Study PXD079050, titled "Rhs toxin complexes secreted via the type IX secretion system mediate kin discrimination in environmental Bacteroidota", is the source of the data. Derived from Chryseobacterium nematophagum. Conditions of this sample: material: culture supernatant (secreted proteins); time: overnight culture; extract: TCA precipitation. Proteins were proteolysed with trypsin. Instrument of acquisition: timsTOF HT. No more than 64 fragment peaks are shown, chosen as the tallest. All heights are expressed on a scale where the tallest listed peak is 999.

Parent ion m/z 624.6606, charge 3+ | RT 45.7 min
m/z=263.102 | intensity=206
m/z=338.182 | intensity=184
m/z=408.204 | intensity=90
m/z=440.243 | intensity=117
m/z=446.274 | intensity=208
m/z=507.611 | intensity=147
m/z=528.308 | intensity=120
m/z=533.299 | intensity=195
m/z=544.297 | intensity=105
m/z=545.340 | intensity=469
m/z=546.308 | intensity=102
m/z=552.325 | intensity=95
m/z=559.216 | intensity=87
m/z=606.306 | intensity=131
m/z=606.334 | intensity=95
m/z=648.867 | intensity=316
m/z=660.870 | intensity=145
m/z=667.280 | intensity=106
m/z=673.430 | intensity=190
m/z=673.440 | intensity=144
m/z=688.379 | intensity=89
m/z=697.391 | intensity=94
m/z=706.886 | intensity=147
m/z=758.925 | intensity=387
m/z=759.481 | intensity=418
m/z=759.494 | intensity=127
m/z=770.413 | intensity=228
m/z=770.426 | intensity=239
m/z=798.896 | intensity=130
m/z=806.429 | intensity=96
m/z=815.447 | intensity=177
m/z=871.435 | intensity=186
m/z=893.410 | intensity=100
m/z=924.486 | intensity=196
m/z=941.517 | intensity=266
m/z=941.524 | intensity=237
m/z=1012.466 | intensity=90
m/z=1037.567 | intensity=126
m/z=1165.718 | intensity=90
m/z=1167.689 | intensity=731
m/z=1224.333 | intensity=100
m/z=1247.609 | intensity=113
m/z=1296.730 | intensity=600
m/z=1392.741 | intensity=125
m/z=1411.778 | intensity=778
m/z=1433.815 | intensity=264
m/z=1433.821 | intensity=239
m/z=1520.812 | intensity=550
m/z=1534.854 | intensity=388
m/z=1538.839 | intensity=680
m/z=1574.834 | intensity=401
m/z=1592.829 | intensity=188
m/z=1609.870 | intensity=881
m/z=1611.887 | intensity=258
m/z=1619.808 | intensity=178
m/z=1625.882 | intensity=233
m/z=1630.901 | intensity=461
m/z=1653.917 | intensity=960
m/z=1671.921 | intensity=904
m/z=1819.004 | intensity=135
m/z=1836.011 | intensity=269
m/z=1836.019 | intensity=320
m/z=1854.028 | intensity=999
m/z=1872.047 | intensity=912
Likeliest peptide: DFAQNELLPGVIERDR (good)
Mods: none | Chemical formula: C81H130N24O27 | Cleavages seen: 6 of 15 | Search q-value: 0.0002 | Neutral mass: 1870.960 Da
Explained peaks: 263.102 (b2); 559.216 (b5-NH3); 648.867 (y11^2); 688.379 (y5); 770.413 (y6-NH3); 924.486 (y8-NH3); 941.517 (y8); 1037.567 (y9-NH3); 1167.689 (y10); 1296.730 (y11); 1392.741 (y12-H2O); 1520.812 (y13-H2O); 1538.839 (y13); 1592.829 (y14-NH3); 1609.870 (y14)